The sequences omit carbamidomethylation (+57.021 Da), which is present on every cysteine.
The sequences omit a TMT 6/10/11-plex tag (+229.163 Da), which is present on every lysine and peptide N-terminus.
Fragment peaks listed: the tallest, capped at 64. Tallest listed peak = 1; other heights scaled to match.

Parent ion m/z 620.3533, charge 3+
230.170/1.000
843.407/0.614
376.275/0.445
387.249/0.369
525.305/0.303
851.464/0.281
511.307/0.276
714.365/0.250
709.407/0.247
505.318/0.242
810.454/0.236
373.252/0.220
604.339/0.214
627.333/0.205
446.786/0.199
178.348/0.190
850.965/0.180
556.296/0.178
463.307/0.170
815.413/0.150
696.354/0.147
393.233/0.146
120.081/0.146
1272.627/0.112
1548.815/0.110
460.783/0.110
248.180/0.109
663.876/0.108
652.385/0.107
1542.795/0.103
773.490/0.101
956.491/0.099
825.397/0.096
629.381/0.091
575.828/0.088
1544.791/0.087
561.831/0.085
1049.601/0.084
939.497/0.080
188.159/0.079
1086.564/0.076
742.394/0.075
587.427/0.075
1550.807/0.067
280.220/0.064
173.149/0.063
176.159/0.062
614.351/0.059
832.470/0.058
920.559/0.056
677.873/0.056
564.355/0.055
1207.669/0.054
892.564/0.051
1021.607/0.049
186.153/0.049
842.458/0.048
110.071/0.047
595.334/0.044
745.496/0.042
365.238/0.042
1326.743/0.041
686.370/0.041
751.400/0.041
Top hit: KGEFETGFEK (0.99)
Modified residues: only the fixed ones
Molecular formula: C77[13C]12H138N15[15N]3O24
Monoisotopic mass: 1858.0445 Da
Mass error: -3.5 ppm
Bond coverage: 8 of 9
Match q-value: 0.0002
Observed mass: 1858.038 Da
Order taken from the database: G2-E3
Explained peaks:
230.170/1.000 <whole tag>
843.407/0.614 <?>
376.275/0.445 <y1>
387.249/0.369 <b3^2>
525.305/0.303 <b5^2>
851.464/0.281 <?>
511.307/0.276 <?>
714.365/0.250 <?>
709.407/0.247 <y4>
505.318/0.242 <y2>
810.454/0.236 <y5>
373.252/0.220 <?>
604.339/0.214 <b7^2>
627.333/0.205 <?>
446.786/0.199 <?>
178.348/0.190 <?>
850.965/0.180 <?>
556.296/0.178 <?>
463.307/0.170 <?>
815.413/0.150 <?>
696.354/0.147 <?>
393.233/0.146 <?>
120.081/0.146 <immonium F>
1272.627/0.112 <y9>
1548.815/0.110 <?>
460.783/0.110 <b4^2>
248.180/0.109 <?>
663.876/0.108 <?>
652.385/0.107 <y3>
1542.795/0.103 <?>
773.490/0.101 <b3>
956.491/0.099 <?>
825.397/0.096 <?>
629.381/0.091 <?>
575.828/0.088 <b6^2>
1544.791/0.087 <?>
561.831/0.085 <?>
1049.601/0.084 <b5>
939.497/0.080 <y6>
188.159/0.079 <?>
1086.564/0.076 <y7>
742.394/0.075 <b9^2>
587.427/0.075 <b1>
1550.807/0.067 <?>
280.220/0.064 <?>
173.149/0.063 <?>
176.159/0.062 <?>
614.351/0.059 <precursor-18^3>
832.470/0.058 <?>
920.559/0.056 <b4>
677.873/0.056 <b8^2>
564.355/0.055 <?>
1207.669/0.054 <b7>
892.564/0.051 <a4>
1021.607/0.049 <a5>
186.153/0.049 <?>
842.458/0.048 <?>
110.071/0.047 <?>
595.334/0.044 <b7-18^2>
745.496/0.042 <a3>
365.238/0.042 <?>
1326.743/0.041 <?>
686.370/0.041 <?>
751.400/0.041 <?>

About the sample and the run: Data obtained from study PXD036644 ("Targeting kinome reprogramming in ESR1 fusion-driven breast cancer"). The study's record names Homo sapiens and Mus musculus. Sample details: material: patient-derived xenograft tumor; clinical group: ER-positive breast cancer; fraction: 04. enzyme=trypsin. The instrument in this experiment was LTQ Orbitrap; ions were fragmented by HCD.